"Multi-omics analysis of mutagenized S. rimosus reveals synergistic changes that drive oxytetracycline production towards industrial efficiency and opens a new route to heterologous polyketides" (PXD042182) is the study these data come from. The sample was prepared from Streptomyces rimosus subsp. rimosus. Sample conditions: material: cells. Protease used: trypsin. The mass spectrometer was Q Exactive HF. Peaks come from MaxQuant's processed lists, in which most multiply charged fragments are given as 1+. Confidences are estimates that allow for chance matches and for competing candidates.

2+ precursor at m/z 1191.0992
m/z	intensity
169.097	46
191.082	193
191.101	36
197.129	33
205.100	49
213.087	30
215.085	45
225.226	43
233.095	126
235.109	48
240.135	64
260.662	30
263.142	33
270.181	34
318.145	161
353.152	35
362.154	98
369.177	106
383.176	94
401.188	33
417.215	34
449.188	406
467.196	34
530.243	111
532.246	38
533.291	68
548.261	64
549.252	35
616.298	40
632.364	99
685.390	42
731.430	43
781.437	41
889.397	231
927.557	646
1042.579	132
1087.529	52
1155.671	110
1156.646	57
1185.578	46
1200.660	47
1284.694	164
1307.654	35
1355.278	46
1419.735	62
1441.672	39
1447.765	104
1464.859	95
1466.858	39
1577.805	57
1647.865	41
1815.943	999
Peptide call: MTFSVPAAEYELDPVVVSALDK
Posterior probability: 99%
Monoisotopic mass: 2380.1872 Da; Protein match: Citrate synthase (gltA2, A0ABY3Z882); Position in protein: 205-226; Order taken from the database: M1-T2, F3-S4, P6-A7, A8-E9, P14-V15, S18-K22
Fragment annotation:
169.097 → internal-PA
197.129 → internal-VP
205.100 → a2
213.087 → internal-DP
215.085 → b2-H2O
233.095 → b2
235.109 → internal-FS
240.135 → internal-PAA
362.154 → b3-H2O
369.177 → internal-PAAE
449.188 → b4-H2O
467.196 → b4
533.291 → y5
548.261 → b5-H2O
632.364 → y6
731.430 → y7
927.557 → y9
1042.579 → y10
1155.671 → y11
1284.694 → y12
1447.765 → y13
1647.865 → y15
1815.943 → y17